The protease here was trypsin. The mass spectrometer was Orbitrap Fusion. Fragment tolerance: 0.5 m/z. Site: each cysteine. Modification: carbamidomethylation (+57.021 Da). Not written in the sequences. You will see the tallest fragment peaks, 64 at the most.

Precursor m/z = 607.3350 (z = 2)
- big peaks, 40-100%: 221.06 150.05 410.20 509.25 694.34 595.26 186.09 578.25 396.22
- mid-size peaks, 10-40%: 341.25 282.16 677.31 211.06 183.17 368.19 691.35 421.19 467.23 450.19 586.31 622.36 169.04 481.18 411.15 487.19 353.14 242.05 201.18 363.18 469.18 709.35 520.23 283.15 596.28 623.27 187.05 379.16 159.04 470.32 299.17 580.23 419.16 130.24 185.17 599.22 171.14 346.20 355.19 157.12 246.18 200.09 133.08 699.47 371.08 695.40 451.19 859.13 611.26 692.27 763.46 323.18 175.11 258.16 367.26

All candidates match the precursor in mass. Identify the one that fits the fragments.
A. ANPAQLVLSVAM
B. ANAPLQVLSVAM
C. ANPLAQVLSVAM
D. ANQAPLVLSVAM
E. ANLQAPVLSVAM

Candidate C: ANPLAQVLSVAM.

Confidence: high
Identified fragments: 150.05 y_1, 169.04 b_2-NH3, 186.09 b_2, 221.06 y_2, 283.15 b_3, 368.19 a_4, 379.16 b_4-NH3, 396.22 b_4, 450.19 b_5-NH3, 467.23 b_5, 520.23 y_5, 595.26 b_6, 596.28 b_6+i, 694.34 b_7, 695.40 b_7+i